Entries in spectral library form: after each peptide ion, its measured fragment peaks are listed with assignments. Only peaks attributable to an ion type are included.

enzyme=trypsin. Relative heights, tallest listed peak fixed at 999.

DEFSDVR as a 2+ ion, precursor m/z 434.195
ion 623.314: 332 [y5]
ion 606.293: 18 [y5-NH3]
ion 476.246: 187 [y4]
ion 389.214: 57 [y3]
ion 372.189: 19 [y3-NH3]
ion 350.134: 20 [internal FSD]
ion 332.125: 32 [internal FSD-H2O]
ion 274.187: 999 [y2]
ion 257.161: 60 [y2-NH3]
ion 245.077: 189 [b2]
ion 217.082: 587 [a2]
ion 175.119: 229 [y1]
ion 158.092: 47 [y1-NH3]
ion 157.108: 18 [y1-H2O]
ion 120.081: 409 [immonium F]
Certainty: 99%

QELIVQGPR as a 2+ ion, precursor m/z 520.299
ion 911.535: 98 [y8]
ion 782.488: 628 [y7]
ion 669.404: 583 [y6]
ion 556.321: 999 [y5]
ion 539.293: 61 [y5-NH3]
ion 511.295: 312 [p-H2O(2+)]
ion 466.267: 72 [b4-H2O]
ion 457.253: 408 [y4]
ion 440.228: 64 [y4-NH3]
ion 371.193: 104 [b3]
ion 354.167: 102 [b3-NH3]
ion 353.183: 213 [b3-H2O]
ion 329.194: 276 [y3]
ion 312.168: 153 [y3-NH3]
ion 272.171: 139 [y2]
ion 258.108: 217 [b2]
ion 255.146: 117 [y2-NH3]
ion 241.082: 92 [b2-NH3]
ion 240.098: 359 [b2-H2O]
ion 230.114: 138 [a2]
ion 228.134: 164 [internal VQ]
ion 200.140: 70 [internal VQ-CO]
ion 175.119: 181 [y1]
Certainty: 99%

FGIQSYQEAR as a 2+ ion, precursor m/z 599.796
ion 1051.514: 310 [y9]
ion 881.409: 861 [y7]
ion 864.387: 268 [y7-NH3]
ion 863.394: 143 [y7-H2O]
ion 753.352: 999 [y6]
ion 666.320: 254 [y5]
ion 503.258: 110 [y4]
ion 432.203: 180 [y7-H2O(2+)]
ion 375.200: 188 [y3]
ion 246.155: 357 [y2]
ion 242.150: 190 [internal IQ]
ion 205.097: 331 [b2]
ion 175.119: 868 [y1]
ion 171.112: 199 [internal GI]
ion 158.092: 110 [y1-NH3]
ion 143.117: 169 [internal GI-CO]
ion 136.076: 914 [immonium Y]
ion 120.081: 867 [immonium F]
Certainty: 99%

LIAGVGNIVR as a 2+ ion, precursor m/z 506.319
ion 898.543: 49 [y9]
ion 785.461: 999 [y8]
ion 768.439: 39 [y8-NH3]
ion 714.425: 274 [y7]
ion 558.335: 216 [y5]
ion 501.313: 25 [y4]
ion 484.287: 36 [y4-NH3]
ion 285.157: 30 [internal GNI]
ion 274.186: 55 [y2]
ion 257.160: 41 [y2-NH3]
ion 242.150: 34 [internal IAG]
ion 228.133: 41 [internal NI]
ion 227.175: 223 [b2]
ion 199.180: 831 [a2]
ion 175.119: 239 [y1]
ion 158.092: 43 [y1-NH3]
Certainty: 99%

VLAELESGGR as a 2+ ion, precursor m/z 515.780
ion 931.481: 130 [y9]
ion 818.400: 999 [y8]
ion 800.388: 39 [y8-H2O]
ion 747.365: 270 [y7]
ion 729.352: 61 [y7-H2O]
ion 618.321: 377 [y6]
ion 505.237: 231 [y5]
ion 376.193: 270 [y4]
ion 314.171: 94 [internal LAE]
ion 289.162: 45 [y3]
ion 284.196: 80 [b3]
ion 272.135: 40 [y3-NH3]
ion 243.134: 57 [internal EL]
ion 215.138: 37 [internal EL-CO]
ion 215.114: 22 [y2-NH3]
ion 213.160: 458 [b2]
ion 201.087: 107 [internal AE]
ion 185.165: 936 [a2]
ion 185.128: 81 [internal LA]
ion 175.119: 195 [y1]
ion 173.092: 52 [internal AE-CO]
ion 158.092: 70 [y1-NH3]
ion 157.133: 69 [internal LA-CO]
Certainty: 99%